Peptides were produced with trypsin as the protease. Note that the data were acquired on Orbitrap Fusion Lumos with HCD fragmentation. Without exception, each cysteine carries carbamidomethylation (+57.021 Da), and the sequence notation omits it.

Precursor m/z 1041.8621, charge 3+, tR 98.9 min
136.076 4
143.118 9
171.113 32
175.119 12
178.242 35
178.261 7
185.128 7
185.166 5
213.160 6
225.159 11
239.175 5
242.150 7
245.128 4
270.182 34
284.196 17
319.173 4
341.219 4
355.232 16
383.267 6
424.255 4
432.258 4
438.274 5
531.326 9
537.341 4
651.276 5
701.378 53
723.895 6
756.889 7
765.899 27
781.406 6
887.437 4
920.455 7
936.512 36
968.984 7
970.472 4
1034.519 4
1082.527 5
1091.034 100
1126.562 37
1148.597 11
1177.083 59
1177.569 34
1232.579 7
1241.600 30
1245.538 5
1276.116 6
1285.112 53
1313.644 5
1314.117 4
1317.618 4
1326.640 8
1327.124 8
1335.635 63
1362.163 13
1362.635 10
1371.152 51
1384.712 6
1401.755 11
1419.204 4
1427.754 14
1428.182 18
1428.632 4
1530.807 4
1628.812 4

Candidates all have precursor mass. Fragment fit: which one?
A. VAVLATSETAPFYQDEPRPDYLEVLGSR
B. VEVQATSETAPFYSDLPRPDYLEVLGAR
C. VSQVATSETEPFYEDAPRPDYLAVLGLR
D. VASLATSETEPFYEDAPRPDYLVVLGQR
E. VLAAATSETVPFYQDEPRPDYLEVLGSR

Selected: A, VAVLATSETAPFYQDEPRPDYLEVLGSR. For the b and y ions, the match counts are 22 for A, 1 for B, 1 for C, 2 for D and 16 for E.

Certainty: secure
Fragment annotation: 136.076: Imm-Y | 143.118: a2 | 171.113: b2 | 175.119: y1 | 185.128: int. LA | 185.166: int. VL-CO | 213.160: int. VL | 245.128: y2-NH3 | 270.182: b3 | 284.196: int. AVL | 319.173: y3 | 355.232: int. AVLA | 383.267: b4 | 432.258: y4 | 531.326: y5 | 537.341: b6-H2O | 651.276: int. PFYQD | 701.378: y12 2+ | 756.889: y13-H2O 2+ | 765.899: y13 2+ | 887.437: y15 2+ | 936.512: y8 | 968.984: y16 2+ | 1034.519: y9-NH3 | 1082.527: y18-NH3 2+ | 1091.034: y18 2+ | 1126.562: y19 2+ | 1148.597: y10 | 1177.083: y20 2+ | 1232.579: y21-H2O 2+ | 1241.600: y21 2+ | 1276.116: y22-H2O 2+ | 1285.112: y22 2+ | 1326.640: y23-H2O 2+ | 1327.124: y23-NH3 2+ | 1335.635: y23 2+ | 1362.163: y24-H2O 2+ | 1362.635: y24-NH3 2+ | 1371.152: y24 2+ | 1384.712: y12-NH3 | 1401.755: y12 | 1419.204: y25-NH3 2+ | 1530.807: y13 | 1628.812: y14-NH3